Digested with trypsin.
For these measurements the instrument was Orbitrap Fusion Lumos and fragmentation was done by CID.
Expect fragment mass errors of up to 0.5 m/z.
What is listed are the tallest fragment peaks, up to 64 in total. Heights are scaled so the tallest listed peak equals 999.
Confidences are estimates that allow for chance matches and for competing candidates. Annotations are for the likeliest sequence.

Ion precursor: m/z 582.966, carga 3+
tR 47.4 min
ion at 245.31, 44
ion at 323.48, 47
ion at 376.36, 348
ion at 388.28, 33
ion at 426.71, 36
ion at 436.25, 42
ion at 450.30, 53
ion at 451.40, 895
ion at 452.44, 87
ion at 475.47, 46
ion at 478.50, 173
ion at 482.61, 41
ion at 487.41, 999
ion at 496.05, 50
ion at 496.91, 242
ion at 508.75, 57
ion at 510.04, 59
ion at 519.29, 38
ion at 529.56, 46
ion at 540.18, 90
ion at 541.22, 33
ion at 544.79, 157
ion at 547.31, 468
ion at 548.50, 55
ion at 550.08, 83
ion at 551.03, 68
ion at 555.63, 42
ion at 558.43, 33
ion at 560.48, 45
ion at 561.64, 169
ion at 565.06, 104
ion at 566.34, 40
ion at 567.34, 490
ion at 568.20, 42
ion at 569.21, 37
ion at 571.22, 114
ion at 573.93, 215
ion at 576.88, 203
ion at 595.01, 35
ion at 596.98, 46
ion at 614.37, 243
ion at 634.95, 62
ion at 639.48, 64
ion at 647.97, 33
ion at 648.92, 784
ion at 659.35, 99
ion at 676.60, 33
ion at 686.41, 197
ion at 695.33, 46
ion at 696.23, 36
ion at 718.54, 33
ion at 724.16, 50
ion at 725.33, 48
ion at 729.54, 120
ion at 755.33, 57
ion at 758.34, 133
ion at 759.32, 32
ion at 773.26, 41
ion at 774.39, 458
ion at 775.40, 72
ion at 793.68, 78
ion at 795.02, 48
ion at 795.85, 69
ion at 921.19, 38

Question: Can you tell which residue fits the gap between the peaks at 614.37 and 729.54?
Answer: The step is 115.17; aspartate (D) has residue mass 115.03 and matches it.

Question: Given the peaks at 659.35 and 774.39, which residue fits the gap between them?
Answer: The gap amounts to 115.04; the matching residue is aspartate (D) at residue mass 115.03.

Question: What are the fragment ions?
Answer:
376.36,b1
451.40,y1
452.44,y1 13C
478.50,y5-H2O²⁺
487.41,y5²⁺
544.79,y6²⁺
567.34,b8²⁺
614.37,y2
648.92,b9²⁺
659.35,b4
686.41,y9²⁺
729.54,y3
774.39,b5
775.40,b5 13C

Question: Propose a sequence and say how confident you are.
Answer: [TMTpro]-APGEDPM[Oxidation]DYK[TMTpro] (confidence 0.99)

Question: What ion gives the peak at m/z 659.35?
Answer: m/z 659.35 is identified as b4, representing the first 4 residues (APGE), charge 1+.